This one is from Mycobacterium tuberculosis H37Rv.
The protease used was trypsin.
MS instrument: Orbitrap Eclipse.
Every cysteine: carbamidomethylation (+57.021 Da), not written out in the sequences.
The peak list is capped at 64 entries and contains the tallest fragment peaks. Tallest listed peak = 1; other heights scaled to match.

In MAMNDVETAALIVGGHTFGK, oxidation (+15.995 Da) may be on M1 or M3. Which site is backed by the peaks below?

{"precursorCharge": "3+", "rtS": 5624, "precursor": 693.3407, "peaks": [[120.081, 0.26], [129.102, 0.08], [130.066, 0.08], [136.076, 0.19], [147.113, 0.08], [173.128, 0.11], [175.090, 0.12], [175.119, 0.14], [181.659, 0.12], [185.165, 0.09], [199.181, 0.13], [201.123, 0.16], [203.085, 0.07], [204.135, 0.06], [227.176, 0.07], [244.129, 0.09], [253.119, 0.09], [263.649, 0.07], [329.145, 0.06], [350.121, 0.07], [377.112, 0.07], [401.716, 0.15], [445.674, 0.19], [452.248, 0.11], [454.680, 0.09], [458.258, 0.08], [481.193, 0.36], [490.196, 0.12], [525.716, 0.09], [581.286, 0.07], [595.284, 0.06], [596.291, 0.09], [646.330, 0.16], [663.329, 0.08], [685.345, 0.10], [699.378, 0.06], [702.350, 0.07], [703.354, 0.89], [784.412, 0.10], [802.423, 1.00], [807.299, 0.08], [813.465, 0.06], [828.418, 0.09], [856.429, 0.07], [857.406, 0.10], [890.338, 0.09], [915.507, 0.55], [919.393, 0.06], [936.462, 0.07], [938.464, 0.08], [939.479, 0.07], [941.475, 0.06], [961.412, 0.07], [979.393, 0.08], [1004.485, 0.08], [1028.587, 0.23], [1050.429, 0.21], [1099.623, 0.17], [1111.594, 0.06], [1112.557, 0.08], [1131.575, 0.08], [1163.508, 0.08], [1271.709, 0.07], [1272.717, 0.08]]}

Fits M3, not M1: b2 at 203.085 and y18^2+ at 938.464. Site assignment: M3 (MAM[Oxidation]NDVETAALIVGGHTFGK).

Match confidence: 0.95
Labelled peaks: 802.423 is y8 | 703.354 is y7 | 915.507 is y9 | 120.081 is F immonium | 1028.587 is y10 | 1050.429 is b10 | 1099.623 is y11 | 646.330 is y6 | 401.716 is y8^2+ | 199.181 is internal LI-28 | 175.090 is a2 | 452.248 is y4 | 685.345 is y7-18 | 784.412 is y8-18 | 890.338 is b8-18 | 244.129 is internal TAA | 1163.508 is b11 | 147.113 is y1 | 1272.717 is y13 M+1 | 938.464 is y18^2+ | 129.102 is y1-18 | 807.299 is b7 | 458.258 is y9^2+ | 979.393 is b9 | 350.121 is b3 | 203.085 is b2 | 377.112 is internal M[Oxidation]ND | 856.429 is y17-17^2+ | 227.176 is internal LI | 1271.709 is y13 | 329.145 is internal NDV | 204.135 is y2